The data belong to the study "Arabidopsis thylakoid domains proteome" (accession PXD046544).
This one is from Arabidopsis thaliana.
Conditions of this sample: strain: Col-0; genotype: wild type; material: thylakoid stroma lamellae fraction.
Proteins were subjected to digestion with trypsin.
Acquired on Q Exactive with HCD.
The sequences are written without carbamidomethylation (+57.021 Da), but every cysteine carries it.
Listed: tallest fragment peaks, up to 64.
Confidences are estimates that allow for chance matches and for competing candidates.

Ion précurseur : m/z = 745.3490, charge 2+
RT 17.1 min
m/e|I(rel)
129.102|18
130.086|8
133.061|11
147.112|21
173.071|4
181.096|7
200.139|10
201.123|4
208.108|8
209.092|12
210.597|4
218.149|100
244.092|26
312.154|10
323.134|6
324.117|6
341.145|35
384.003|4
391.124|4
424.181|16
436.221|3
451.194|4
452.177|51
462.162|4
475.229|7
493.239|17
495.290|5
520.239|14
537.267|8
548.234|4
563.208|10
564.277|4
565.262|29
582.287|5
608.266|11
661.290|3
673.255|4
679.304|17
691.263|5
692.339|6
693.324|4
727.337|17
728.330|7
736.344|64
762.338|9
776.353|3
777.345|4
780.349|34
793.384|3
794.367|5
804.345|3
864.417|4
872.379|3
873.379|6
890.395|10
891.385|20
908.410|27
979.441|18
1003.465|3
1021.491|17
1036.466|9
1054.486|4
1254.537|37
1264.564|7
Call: QPDQLQTADGW(diox)AK (90%)
Mods: dioxidation on W11 | Formula: C63H96N18O24 | Calculated monoisotopic mass: 1488.6845 Da | Explained intensity: 81% | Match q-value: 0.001 | Neutral mass: 1488.683 Da | Order not shown by the fragments: Q1-D3
Assignments: 129.102 [y1-H2O+] | 130.086 [y1-NH3+] | 147.112 [y1+] | 200.139 [y2-H2O+] | 201.123 [y2-NH3+] | 208.108 [b2-H2O+] | 209.092 [b2-NH3+] | 218.149 [y2+] | 244.092 [int. DQ] | 323.134 [b3-H2O+] | 324.117 [b3-NH3+] | 341.145 [b3+] | 391.124 [int. DGW(diox)] | 436.221 [y3+] | 451.194 [b4-H2O+] | 452.177 [b4-NH3+] | 462.162 [int. ADGW(diox)] | 475.229 [y4-H2O+] | 493.239 [y4+] | 564.277 [b5-H2O+] | 565.262 [b5-NH3+] | 582.287 [b5+] | 608.266 [y5+] | 661.290 [y6-H2O+] | 679.304 [y6+] | 692.339 [b6-H2O+] | 693.324 [b6-NH3+] | 736.344 [precursor-H2O++] | 762.338 [y7-H2O+] | 780.349 [y7+] | 793.384 [b7-H2O+] | 794.367 [b7-NH3+] | 864.417 [b8-H2O+] | 890.395 [y8-H2O+] | 891.385 [y8-NH3+] | 908.410 [y8+] | 979.441 [b9-H2O+] | 1021.491 [y9+] | 1036.466 [b10-H2O+] | 1054.486 [b10+] | 1254.537 [b11-H2O+]